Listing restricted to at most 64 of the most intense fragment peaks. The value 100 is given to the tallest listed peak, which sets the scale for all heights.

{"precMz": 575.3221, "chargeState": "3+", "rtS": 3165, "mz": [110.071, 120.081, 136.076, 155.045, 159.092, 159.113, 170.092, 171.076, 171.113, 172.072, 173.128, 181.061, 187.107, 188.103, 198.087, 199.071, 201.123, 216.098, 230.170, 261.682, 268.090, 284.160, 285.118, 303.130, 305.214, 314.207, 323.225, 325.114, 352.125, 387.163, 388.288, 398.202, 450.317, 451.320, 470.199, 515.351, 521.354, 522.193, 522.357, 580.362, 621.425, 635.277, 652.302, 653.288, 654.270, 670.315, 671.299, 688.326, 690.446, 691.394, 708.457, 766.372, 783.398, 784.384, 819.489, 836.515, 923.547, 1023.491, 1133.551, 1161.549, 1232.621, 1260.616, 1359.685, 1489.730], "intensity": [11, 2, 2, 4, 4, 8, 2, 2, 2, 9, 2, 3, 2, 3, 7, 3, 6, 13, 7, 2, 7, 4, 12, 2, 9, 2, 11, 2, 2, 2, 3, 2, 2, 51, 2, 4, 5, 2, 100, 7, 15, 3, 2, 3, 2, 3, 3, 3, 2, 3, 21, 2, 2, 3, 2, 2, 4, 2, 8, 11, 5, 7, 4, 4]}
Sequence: GNNTTSLLSQSVAK[TMTpro] (confident)
Precursor mass error: +0.5 ppm
Matched intensity: 68%
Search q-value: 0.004
Measured neutral mass: 1722.944 Da
Residues the ladder does not order: G1-N2, N3-T4, T5-L7
Explained peaks: 155.045 b(2)-17, 159.113 internal-SV-28, 171.113 internal-VA, 172.072 b(2), 173.128 internal-SL-28, 187.107 internal-SV, 188.103 internal-NT-28, 198.087 internal-NT-18, 201.123 internal-SL, 216.098 internal-NT, 261.682 y(2)^2, 285.118 internal-SQS-18, 303.130 internal-SQS, 305.214 intact tag, 314.207 internal-SLL, 387.163 b(4), 451.320 y(1), 470.199 b(5)-18, 522.357 y(2), 621.425 y(3), 670.315 b(7)-18, 671.299 b(7)-17, 688.326 b(7), 690.446 y(4)-18, 708.457 y(4), 783.398 b(8)-18, 784.384 b(8)-17, 819.489 y(5)-17, 836.515 y(5), 923.547 y(6)

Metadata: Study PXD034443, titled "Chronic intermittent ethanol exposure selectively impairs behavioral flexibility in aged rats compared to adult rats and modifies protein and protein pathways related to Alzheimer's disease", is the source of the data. Biological source: Rattus norvegicus. Sample conditions: material: hippocampus; time: young adult (8 weeks old at start); tmt mix: ethanol gavage and water gavage rats; fraction: 24. Protease: trypsin. For these measurements the instrument was Q Exactive HF.